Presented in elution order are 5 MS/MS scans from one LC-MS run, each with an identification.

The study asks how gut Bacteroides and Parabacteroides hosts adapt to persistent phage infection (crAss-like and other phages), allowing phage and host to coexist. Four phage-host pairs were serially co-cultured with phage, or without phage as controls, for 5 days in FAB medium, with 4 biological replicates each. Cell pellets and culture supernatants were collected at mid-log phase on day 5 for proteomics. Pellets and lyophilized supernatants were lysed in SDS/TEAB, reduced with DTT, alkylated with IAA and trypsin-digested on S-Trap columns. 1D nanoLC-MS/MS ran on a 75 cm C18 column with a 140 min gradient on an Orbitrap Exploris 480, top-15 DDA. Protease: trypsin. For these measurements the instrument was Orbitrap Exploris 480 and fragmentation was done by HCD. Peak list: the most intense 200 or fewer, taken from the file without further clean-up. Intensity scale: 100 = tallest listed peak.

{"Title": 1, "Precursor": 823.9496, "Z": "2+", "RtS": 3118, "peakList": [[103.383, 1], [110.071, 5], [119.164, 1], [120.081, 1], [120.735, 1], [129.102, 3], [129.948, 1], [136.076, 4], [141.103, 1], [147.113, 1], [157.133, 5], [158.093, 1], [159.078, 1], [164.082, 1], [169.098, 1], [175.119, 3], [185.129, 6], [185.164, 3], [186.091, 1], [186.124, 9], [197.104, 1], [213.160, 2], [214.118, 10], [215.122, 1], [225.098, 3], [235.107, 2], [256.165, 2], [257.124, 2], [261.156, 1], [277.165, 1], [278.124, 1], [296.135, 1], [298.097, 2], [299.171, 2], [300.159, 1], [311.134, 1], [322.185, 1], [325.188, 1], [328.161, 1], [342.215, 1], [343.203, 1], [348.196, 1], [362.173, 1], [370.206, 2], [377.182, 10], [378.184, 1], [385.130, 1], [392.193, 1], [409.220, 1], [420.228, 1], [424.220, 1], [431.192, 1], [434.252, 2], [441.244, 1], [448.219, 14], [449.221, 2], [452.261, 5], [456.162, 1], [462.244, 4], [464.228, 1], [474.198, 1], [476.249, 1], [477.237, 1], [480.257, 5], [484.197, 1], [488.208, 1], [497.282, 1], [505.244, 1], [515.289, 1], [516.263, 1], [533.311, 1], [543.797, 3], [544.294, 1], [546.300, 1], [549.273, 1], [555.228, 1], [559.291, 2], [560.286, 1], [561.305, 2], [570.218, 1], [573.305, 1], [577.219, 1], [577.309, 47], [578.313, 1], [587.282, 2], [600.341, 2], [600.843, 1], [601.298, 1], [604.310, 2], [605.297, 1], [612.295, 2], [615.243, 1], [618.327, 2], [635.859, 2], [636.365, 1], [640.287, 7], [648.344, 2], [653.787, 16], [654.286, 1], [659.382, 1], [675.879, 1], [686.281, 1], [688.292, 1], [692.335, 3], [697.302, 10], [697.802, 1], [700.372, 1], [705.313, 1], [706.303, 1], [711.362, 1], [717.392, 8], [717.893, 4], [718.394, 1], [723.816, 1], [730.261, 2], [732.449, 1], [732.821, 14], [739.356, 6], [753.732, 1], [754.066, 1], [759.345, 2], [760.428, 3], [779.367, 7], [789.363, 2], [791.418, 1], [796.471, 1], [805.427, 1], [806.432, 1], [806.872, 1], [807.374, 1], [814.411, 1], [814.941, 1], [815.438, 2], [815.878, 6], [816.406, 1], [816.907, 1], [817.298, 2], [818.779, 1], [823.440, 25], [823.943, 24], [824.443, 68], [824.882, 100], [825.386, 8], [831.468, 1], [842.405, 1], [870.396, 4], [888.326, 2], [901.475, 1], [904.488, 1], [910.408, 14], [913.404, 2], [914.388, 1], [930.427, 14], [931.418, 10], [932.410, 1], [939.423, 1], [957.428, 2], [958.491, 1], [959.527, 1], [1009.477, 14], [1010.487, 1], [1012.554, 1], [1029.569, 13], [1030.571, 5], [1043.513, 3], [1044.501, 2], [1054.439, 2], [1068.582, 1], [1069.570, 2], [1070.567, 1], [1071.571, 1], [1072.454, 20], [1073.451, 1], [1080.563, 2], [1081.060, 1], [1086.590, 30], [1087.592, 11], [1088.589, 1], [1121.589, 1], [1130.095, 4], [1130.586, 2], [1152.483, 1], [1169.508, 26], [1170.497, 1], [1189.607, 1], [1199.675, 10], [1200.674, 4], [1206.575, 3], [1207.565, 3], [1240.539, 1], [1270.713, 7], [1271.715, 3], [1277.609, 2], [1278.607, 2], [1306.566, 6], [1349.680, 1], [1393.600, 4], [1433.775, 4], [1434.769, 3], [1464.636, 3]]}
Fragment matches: 147.113 (y_1+), 261.156 (y_2+), 546.300 (y_4+), 659.382 (y_5+), 760.428 (y_6+), 831.468 (y_7+), 1029.569 (y_9+), 515.289 (y_9++), 1086.590 (y_10+), 543.797 (y_10++), 1199.675 (y_11+), 600.341 (y_11++), 1270.713 (y_12+), 635.859 (y_12++), 1433.775 (y_13+), 717.392 (y_13++), 214.118 (b_2+), 377.182 (b_3+), 448.219 (b_4+), 561.305 (b_5+), 618.327 (b_6+), 129.102 (y_1-H2O+), 1068.582 (y_10-H2O+), 1069.570 (y_10-NH3+), 431.192 (b_4-NH3+), 601.298 (b_6-NH3+), 186.124 (a_2+), 533.311 (a_5+), 814.941 (precursor-H2O++), 815.438 (precursor-NH3++), 823.943 (precursor++), 136.076 (immonium Y), 215.122 (b_2+ iso1), 378.184 (b_3+ iso1), 449.221 (b_4+ iso1), 544.294 (y_10++ iso1), 600.843 (y_11++ iso1), 636.365 (y_12++ iso1), 717.893 (y_13++ iso1), 718.394 (y_13++ iso2), 1030.571 (y_9+ iso1), 1070.567 (y_10-NH3+ iso1), 1087.592 (y_10+ iso1), 1088.589 (y_10+ iso2), 1200.674 (y_11+ iso1), 1271.715 (y_12+ iso1), 1434.769 (y_13+ iso1)
Possible identities:
1. NVYAIGPTATIRENK (confidence 99%)
Elemental formula: C72H119N21O23
Explained intensity: 26%
Residues the ladder does not order: N1-V2, P7-T8, R12-E13
Likely also present: AIASHC(cam)VMSDPASFR/2 at m/z 824.88, with 175.119 (y_1+), 185.129 (b_2+), 256.165 (b_3+), 322.185 (y_2+), 409.220 (y_3+), 480.257 (b_5+), 577.309 (y_5+), 640.287 (b_6+), 692.335 (y_6+), 739.356 (b_7+), 779.367 (y_7+), 870.396 (b_8+), 910.408 (y_8+), 957.428 (b_9+), 1009.477 (y_9+), 1072.454 (b_10+), 1169.508 (b_11+), 1240.539 (b_12+), 1306.566 (y_11+), 1393.600 (y_12+), 1464.636 (y_13+)

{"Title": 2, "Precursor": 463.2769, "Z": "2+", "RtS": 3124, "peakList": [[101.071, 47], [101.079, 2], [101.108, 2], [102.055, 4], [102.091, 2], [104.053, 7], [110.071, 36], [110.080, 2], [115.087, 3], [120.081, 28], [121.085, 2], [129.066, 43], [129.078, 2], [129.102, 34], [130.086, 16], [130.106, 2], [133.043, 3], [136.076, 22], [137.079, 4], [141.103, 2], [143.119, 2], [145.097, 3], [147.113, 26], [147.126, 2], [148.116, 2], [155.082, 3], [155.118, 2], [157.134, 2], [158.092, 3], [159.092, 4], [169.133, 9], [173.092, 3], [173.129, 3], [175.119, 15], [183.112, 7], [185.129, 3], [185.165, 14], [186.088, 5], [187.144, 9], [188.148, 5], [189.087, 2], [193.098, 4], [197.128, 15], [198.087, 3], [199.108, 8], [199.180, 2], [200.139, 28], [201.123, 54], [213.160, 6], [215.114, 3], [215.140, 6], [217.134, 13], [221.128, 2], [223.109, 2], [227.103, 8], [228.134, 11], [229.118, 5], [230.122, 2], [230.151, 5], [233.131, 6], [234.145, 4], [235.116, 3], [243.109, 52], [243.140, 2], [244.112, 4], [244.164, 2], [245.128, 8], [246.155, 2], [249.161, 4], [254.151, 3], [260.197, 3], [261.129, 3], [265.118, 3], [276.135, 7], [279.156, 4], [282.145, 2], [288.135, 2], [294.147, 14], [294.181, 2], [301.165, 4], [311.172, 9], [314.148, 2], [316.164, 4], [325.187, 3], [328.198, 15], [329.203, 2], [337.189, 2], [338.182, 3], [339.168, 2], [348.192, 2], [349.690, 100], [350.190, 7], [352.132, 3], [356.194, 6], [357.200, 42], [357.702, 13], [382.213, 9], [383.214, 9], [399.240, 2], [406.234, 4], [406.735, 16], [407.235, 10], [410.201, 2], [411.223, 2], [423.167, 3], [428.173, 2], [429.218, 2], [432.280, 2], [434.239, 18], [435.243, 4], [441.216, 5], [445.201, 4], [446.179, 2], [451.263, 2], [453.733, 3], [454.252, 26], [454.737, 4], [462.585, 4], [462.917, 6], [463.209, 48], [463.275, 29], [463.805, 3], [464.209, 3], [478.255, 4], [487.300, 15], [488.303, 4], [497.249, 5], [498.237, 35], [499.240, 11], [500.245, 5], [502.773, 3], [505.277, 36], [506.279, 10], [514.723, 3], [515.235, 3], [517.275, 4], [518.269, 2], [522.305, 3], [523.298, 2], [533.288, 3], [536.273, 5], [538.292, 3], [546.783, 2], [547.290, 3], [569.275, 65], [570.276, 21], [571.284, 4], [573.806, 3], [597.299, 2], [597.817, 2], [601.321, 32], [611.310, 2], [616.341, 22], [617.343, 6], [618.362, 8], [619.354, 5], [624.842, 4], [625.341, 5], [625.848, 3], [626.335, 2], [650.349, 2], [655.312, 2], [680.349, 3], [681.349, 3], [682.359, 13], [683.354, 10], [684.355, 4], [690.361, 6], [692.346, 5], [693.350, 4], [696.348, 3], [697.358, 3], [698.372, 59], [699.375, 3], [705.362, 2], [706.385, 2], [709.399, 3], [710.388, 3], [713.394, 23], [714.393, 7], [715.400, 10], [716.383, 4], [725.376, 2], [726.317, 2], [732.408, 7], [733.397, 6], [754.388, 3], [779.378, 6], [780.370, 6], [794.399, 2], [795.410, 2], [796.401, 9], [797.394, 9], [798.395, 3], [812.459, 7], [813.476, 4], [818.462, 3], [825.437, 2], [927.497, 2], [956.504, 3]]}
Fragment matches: 175.119 (y_1+), 246.155 (y_2+), 487.300 (y_5+), 616.341 (y_6+), 713.394 (y_7+), 357.200 (y_7++), 812.459 (y_8+), 406.735 (y_8++), 213.160 (b_2+), 158.092 (y_1-NH3+), 348.192 (y_7-H2O++), 185.165 (a_2+), 463.275 (precursor++), 102.055 (immonium E), 357.702 (y_7++ iso1), 407.235 (y_8++ iso1), 488.303 (y_5+ iso1), 617.343 (y_6+ iso1), 714.393 (y_7+ iso1)
Possible identities:
1. LVPEGIAAR (confidence 90%)
Elemental formula: C41H72N12O12
Explained intensity: 14%
Residues the ladder does not order: G5-A7
Likely also present: GANIAGFM(ox)K/2 at m/z 462.73, with 129.066 (b_2+), 147.113 (y_1+), 243.109 (b_3+), 294.147 (y_2+), 356.194 (b_4+), 441.216 (y_3+), 498.237 (y_4+), 569.275 (y_5+), 682.359 (y_6+), 796.401 (y_7+)

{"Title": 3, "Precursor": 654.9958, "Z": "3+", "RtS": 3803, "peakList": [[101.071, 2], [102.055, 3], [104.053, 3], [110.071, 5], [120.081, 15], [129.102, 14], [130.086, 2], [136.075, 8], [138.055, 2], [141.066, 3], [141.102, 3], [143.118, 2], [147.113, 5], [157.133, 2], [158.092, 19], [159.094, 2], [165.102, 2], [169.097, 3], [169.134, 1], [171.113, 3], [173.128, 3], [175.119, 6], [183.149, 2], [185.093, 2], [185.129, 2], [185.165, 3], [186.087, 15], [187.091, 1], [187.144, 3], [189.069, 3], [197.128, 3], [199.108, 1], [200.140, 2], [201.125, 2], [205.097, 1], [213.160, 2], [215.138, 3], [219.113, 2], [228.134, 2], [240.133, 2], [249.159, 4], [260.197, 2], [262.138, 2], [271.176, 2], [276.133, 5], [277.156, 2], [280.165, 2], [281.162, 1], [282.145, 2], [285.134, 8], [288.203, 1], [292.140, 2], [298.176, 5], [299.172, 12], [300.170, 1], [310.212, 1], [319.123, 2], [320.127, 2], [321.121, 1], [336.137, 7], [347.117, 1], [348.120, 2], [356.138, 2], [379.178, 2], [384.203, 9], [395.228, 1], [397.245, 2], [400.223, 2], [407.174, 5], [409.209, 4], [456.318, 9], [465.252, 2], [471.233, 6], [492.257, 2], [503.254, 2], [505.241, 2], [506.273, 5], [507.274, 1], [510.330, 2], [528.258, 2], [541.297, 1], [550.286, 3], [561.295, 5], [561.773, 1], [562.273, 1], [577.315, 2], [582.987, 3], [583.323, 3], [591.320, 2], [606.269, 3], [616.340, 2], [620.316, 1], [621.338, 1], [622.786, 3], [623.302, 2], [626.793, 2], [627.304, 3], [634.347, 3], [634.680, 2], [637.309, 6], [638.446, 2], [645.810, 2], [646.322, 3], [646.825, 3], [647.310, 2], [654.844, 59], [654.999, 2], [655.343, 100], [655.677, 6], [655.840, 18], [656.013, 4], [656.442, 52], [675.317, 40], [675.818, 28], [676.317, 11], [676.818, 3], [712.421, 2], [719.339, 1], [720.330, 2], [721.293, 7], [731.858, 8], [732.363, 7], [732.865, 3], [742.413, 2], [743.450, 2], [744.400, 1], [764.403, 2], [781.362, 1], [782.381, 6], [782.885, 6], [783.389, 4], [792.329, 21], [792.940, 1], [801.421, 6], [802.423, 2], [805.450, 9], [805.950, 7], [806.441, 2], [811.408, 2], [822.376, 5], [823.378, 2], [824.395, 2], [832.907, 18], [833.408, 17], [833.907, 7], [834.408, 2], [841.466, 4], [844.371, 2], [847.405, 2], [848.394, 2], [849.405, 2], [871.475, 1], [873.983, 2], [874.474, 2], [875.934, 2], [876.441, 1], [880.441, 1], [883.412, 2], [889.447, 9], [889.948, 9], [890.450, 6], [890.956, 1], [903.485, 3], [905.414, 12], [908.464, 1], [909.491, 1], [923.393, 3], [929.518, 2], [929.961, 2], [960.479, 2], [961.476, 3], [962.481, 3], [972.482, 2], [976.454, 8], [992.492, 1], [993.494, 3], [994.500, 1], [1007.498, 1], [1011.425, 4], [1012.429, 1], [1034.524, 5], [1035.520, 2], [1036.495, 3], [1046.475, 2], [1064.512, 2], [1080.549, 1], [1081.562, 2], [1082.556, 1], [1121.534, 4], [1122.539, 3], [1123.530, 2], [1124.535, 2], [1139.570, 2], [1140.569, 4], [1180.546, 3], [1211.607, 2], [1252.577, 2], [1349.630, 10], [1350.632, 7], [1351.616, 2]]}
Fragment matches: 175.119 (y_1+), 506.273 (y_4+), 822.376 (y_8+), 1007.498 (y_10+), 1064.512 (y_11+), 1121.534 (y_12+), 1252.577 (y_13+), 626.793 (y_13++), 1349.630 (y_14+), 675.317 (y_14++), 731.858 (y_15++), 782.381 (y_16++), 832.907 (y_17++), 889.447 (y_18++), 186.087 (b_2+), 299.172 (b_3+), 400.223 (b_4+), 824.395 (y_17-NH3++), 880.441 (y_18-H2O++), 281.162 (b_3-H2O+), 282.145 (b_3-NH3+), 158.092 (a_2+), 271.176 (a_3+), 654.999 (precursor+++), 528.258 (int PMGGGK), 104.053 (immonium M), 120.081 (immonium F), 159.094 (a_2+ iso1), 187.091 (b_2+ iso1), 507.274 (y_4+ iso1), 675.818 (y_14++ iso1), 676.317 (y_14++ iso2), 676.818 (y_14++ iso3), 732.363 (y_15++ iso1), 732.865 (y_15++ iso2), 782.885 (y_16++ iso1), 783.389 (y_16++ iso2), 823.378 (y_8+ iso1), 833.408 (y_17++ iso1), 833.907 (y_17++ iso2), 834.408 (y_17++ iso3), 889.948 (y_18++ iso1), 890.450 (y_18++ iso2), 890.956 (y_18++ iso3), 1122.539 (y_12+ iso1), 1350.632 (y_14+ iso1)
Possible identities:
1. NALTTLPMGGGKGGSDFSPR (confidence 99%)
Elemental formula: C83H135N25O28S
Explained intensity: 32%
Residues the ladder does not order: N1-A2, G11-K12, G13-D16, F17-P19

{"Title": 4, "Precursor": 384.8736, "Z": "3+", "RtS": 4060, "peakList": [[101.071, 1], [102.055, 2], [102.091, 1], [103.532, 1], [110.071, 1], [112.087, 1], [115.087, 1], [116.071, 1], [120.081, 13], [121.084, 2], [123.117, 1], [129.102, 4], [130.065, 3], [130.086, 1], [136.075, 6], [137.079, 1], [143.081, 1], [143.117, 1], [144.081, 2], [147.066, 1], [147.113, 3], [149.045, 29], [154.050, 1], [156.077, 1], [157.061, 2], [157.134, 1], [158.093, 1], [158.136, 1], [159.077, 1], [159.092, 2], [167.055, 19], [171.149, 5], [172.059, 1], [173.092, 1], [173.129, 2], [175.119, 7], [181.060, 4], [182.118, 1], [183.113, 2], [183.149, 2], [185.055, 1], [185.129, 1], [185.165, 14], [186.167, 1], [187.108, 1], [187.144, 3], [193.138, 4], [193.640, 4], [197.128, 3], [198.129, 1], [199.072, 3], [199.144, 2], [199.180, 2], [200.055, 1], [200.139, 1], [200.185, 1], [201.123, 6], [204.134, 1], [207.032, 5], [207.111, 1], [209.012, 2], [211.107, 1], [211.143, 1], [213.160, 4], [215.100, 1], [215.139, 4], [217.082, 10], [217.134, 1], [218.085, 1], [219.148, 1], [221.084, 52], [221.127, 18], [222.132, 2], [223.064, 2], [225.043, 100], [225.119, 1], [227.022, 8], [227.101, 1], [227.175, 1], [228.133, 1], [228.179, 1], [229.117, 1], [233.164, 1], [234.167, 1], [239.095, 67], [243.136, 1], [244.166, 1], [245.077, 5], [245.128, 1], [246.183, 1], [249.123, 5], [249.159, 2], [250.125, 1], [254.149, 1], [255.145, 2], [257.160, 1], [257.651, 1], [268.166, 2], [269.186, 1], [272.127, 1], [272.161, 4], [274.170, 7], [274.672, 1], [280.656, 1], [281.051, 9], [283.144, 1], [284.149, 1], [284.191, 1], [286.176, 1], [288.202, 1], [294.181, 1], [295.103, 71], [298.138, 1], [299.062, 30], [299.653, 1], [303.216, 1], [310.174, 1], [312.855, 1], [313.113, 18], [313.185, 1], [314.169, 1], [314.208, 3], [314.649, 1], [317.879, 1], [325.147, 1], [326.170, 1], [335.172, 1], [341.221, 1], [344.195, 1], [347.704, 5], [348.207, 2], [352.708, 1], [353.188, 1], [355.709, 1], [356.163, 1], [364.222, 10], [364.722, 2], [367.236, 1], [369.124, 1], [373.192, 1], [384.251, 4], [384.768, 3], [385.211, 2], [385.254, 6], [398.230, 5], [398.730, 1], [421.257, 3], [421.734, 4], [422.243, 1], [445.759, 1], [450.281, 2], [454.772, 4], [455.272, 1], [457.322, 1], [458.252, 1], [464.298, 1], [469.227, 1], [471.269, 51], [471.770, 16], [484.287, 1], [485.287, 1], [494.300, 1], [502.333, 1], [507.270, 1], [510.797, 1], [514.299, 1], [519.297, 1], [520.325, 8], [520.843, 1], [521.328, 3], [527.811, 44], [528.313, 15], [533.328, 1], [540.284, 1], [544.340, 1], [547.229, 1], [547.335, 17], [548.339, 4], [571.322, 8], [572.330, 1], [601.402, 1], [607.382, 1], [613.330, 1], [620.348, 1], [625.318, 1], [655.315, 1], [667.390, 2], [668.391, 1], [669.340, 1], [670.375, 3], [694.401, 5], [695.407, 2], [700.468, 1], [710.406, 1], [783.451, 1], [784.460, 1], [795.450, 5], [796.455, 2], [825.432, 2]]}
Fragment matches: 175.119 (y_1+), 303.216 (y_2+), 450.281 (y_3+), 547.335 (y_4+), 274.170 (y_4++), 694.401 (y_5+), 347.704 (y_5++), 795.450 (y_6+), 398.230 (y_6++), 454.772 (y_7++), 519.297 (y_8++), 245.077 (b_2+), 158.093 (y_1-NH3+), 217.134 (y_3-NH3++), 217.082 (a_2+), 102.055 (immonium E), 112.087 (immonium R-NH3), 120.081 (immonium F), 121.084 (immonium F iso1), 218.085 (a_2+ iso1), 274.672 (y_4++ iso1), 348.207 (y_5++ iso1), 398.730 (y_6++ iso1), 455.272 (y_7++ iso1), 548.339 (y_4+ iso1), 695.407 (y_5+ iso1), 796.455 (y_6+ iso1)
Possible identities:
1. DEITFPFKR (confidence 90%)
Elemental formula: C54H81N13O15
Explained intensity: 12%
Residues the ladder does not order: none

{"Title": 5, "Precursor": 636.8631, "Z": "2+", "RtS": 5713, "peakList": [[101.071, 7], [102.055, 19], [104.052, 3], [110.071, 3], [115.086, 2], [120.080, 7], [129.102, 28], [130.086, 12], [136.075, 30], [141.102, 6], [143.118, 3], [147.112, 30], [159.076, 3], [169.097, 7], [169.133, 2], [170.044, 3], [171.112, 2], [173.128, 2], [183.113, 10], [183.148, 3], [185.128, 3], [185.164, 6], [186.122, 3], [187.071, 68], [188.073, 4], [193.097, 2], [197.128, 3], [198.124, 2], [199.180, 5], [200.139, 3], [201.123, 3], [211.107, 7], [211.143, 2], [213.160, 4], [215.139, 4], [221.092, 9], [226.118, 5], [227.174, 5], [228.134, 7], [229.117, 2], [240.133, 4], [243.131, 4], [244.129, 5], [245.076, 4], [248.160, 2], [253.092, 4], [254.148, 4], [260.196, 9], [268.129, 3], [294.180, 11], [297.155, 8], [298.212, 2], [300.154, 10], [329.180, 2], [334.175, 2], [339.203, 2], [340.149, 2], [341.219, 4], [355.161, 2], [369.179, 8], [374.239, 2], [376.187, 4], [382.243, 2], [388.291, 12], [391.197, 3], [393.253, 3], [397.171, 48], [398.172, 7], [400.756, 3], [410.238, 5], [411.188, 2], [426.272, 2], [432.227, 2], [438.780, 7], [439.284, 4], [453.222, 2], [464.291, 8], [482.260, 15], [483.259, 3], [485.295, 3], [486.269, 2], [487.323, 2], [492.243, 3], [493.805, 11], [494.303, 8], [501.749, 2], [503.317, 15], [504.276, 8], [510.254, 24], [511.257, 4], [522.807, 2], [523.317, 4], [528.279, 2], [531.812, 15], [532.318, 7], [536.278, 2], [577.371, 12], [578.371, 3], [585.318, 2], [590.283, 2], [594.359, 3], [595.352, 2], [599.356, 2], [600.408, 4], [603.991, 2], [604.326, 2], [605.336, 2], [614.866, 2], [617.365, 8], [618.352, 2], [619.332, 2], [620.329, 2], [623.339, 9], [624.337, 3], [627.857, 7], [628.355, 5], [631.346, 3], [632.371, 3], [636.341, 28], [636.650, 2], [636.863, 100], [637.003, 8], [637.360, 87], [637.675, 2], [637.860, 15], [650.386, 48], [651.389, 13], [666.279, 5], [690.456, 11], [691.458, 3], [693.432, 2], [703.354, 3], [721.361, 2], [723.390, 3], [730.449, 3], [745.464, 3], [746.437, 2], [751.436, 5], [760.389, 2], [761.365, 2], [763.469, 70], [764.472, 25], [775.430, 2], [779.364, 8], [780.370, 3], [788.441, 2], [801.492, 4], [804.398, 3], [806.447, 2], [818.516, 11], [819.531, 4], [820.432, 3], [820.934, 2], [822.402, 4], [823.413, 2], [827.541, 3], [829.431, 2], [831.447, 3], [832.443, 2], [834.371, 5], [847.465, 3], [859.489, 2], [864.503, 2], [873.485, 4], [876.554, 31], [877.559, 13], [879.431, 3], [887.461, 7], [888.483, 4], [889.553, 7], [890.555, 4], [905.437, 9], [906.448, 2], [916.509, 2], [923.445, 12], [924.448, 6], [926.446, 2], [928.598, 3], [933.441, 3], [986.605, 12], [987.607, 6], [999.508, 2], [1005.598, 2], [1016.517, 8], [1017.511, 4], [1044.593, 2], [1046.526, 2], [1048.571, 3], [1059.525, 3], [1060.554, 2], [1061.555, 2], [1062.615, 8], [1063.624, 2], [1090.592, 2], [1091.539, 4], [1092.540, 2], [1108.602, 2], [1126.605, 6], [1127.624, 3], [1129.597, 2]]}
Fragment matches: 147.112 (y_1+), 260.196 (y_2+), 388.291 (y_3+), 503.317 (y_4+), 650.386 (y_5+), 763.469 (y_6+), 382.243 (y_6++), 876.554 (y_7+), 438.780 (y_7++), 1005.598 (y_8+), 1062.615 (y_9+), 531.812 (y_9++), 211.107 (b_2+), 268.129 (b_3+), 397.171 (b_4+), 510.254 (b_5+), 623.339 (b_6+), 1126.605 (b_10+), 129.102 (y_1-H2O+), 130.086 (y_1-NH3+), 632.371 (y_5-H2O+), 745.464 (y_6-H2O+), 746.437 (y_6-NH3+), 522.807 (y_9-H2O++), 193.097 (b_2-H2O+), 492.243 (b_5-H2O+), 1108.602 (b_10-H2O+), 183.113 (a_2+), 240.133 (a_3+), 369.179 (a_4+), 482.260 (a_5+), 627.857 (precursor-H2O++), 636.863 (precursor++), 159.076 (int GE-CO), 187.071 (int GE), 199.180 (int IL-CO), 215.139 (int EI-CO), 227.174 (int IL), 243.131 (int EI), 244.129 (int DK), 300.154 (int GEI), 376.187 (int LFD), 101.071 (immonium Q), 102.055 (immonium E), 120.080 (immonium F), 188.073 (int GE iso1), 398.172 (b_4+ iso1), 439.284 (y_7++ iso1), 483.259 (a_5+ iso1), 511.257 (b_5+ iso1), 532.318 (y_9++ iso1), 624.337 (b_6+ iso1), 628.355 (precursor-H2O++ iso1), 637.360 (precursor++ iso1), 637.860 (precursor++ iso2), 651.389 (y_5+ iso1), 764.472 (y_6+ iso1), 877.559 (y_7+ iso1), 1063.624 (y_9+ iso1)
Possible identities:
1. (pyro)-QVGEILFDKLK (confidence 99%)
Elemental formula: C60H97N13O17
Explained intensity: 60%
Protein's organism: Bacteroides intestinalis
Residues the ladder does not order: Q1-V2
Likely also present: YGLGSKDTTPAQIIAVFK/3 at m/z 637.01, with 221.092 (b_2+), 294.180 (y_2+), 334.175 (b_3+), 391.197 (b_4+), 577.371 (y_5+), 690.456 (y_6+), 818.516 (y_7+), 822.402 (b_8+), 889.553 (y_8+), 923.445 (b_9+), 986.605 (y_9+), 1091.539 (b_11+)